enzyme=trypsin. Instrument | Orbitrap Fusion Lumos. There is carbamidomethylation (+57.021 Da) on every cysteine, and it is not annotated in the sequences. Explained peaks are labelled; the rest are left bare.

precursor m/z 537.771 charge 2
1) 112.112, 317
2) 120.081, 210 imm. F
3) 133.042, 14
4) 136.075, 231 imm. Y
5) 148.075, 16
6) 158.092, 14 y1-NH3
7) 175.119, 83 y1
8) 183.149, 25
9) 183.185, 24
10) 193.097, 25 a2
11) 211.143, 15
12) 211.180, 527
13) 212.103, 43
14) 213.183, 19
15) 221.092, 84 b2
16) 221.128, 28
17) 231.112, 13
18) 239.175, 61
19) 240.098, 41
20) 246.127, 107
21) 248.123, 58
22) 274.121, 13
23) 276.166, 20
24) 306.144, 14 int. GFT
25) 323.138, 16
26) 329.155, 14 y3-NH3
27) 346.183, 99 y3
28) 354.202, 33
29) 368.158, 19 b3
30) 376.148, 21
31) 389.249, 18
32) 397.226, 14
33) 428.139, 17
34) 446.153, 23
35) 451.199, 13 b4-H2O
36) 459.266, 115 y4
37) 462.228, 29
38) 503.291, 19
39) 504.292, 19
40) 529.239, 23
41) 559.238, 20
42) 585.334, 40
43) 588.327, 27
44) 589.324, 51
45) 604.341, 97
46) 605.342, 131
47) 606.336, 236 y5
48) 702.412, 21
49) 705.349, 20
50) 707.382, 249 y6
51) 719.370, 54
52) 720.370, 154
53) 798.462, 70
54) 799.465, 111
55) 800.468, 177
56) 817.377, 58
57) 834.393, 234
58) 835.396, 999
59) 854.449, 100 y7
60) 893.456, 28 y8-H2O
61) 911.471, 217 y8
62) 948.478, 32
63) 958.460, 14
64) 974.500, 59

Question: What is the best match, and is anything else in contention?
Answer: YGFTFLGNR
Confidence: almost certain
Not ruled out: n/a

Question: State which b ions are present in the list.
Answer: b2 and b3.

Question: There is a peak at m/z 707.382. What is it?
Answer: The peak at m/z 707.382 belongs to y6, i.e. the last 6 residues (TFLGNR), charge 1+.